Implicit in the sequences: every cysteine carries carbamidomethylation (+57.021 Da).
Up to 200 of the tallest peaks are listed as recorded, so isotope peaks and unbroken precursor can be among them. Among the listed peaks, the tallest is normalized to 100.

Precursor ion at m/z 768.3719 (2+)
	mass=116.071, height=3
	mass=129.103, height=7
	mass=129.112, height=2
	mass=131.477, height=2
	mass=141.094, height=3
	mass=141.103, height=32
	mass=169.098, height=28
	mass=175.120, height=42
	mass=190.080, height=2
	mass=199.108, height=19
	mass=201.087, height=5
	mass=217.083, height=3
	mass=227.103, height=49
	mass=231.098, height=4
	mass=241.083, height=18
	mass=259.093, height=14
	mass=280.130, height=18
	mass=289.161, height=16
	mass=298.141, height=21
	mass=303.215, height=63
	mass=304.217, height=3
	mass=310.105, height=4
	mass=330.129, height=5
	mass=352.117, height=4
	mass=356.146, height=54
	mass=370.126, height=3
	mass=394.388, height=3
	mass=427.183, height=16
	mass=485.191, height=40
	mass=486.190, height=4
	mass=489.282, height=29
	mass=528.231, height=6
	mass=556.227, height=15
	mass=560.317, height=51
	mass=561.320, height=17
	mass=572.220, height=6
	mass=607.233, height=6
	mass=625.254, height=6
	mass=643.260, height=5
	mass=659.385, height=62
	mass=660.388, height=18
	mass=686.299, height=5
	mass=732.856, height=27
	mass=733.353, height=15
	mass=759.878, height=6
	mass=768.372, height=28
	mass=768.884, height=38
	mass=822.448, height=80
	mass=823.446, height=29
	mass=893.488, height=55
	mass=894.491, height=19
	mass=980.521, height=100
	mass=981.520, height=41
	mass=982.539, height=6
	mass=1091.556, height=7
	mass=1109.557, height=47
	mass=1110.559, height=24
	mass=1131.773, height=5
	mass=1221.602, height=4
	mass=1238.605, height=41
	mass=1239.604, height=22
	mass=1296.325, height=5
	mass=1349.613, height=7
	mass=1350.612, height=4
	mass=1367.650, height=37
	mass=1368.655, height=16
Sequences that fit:
1. APEEESAYVAGEKR, probability 99%
PTMs: none
Chemical formula: C65H102N18O25
Calculated mass: 1534.7264 Da
Error: +1.9 ppm
Matched intensity: 90%
Organism: Homo sapiens
Observed mass: 1534.729 Da
Annotation:
129.11	R immonium
141.10	a2
169.10	b2
175.12	y1
199.11	internal PE-28
217.08	internal ES
227.10	internal PE
231.10	internal EE-28
241.08	internal EE-18
259.09	internal EE
280.13	b3-18
298.14	b3
303.22	y2
304.22	y2+i
356.15	internal PEE
427.18	b4
485.19	internal PEEE
486.19	internal PEEE+i
489.28	y4
528.23	a5
556.23	b5
560.32	y5
561.32	y5+i
572.22	internal PEEES
625.25	b6-18
643.26	b6
659.39	y6
660.39	y6+i
732.86	y13^2
733.35	y13^2+i
768.37	prec^2
822.45	y7
823.45	y7+i
893.49	y8
894.49	y8+i
980.52	y9
981.52	y9+i
1091.56	y10-18
1109.56	y10
1110.56	y10+i
1238.61	y11
1239.60	y11+i
1367.65	y12
1368.66	y12+i

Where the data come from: Taxon: Homo sapiens. The technique used to fragment the peptides was HCD.